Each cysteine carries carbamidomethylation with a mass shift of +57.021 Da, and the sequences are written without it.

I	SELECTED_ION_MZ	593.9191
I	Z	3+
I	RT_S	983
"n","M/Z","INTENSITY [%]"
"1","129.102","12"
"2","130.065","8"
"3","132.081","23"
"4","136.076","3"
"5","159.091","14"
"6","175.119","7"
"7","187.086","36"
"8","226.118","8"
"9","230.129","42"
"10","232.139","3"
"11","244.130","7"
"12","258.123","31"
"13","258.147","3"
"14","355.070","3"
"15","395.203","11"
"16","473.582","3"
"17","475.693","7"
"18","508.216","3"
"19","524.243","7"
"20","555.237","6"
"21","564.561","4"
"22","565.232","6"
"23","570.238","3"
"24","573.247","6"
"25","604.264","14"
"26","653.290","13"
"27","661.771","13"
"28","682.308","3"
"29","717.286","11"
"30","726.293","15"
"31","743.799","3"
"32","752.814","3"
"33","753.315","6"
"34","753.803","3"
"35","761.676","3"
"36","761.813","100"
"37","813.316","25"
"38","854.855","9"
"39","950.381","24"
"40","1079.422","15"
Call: AWAEDKEHCEEYGR (0.99)
Mods: only the fixed ones; Calculated monoisotopic mass: 1778.7318 Da; Precursor error: +2.0 ppm; Source protein: RNA-splicing ligase RtcB homolog (RTCB, Q9Y3I0); Location: 185-198; Protein's organism: Homo sapiens; Neutral mass: 1778.735 Da
Marked peaks:
Imm-Y 136.076
Imm-W 159.091
y1 175.119
a2 230.129
y2 232.139
internal DK 244.130
b2 258.123
internal KE 258.147
y3 395.203
y7++ 475.693
y4 524.243
internal KEHC 555.237
y13+++ 570.238
y9++ 604.264
y5 653.290
y10++ 661.771
y11-H2O++ 717.286
y11++ 726.293
y12-H2O++ 752.814
y12-NH3++ 753.315
y12++ 761.813
y6 813.316
y13++ 854.855
y7 950.381
y8 1079.422

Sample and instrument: Derived from Homo sapiens. The peptide ions were fragmented by HCD.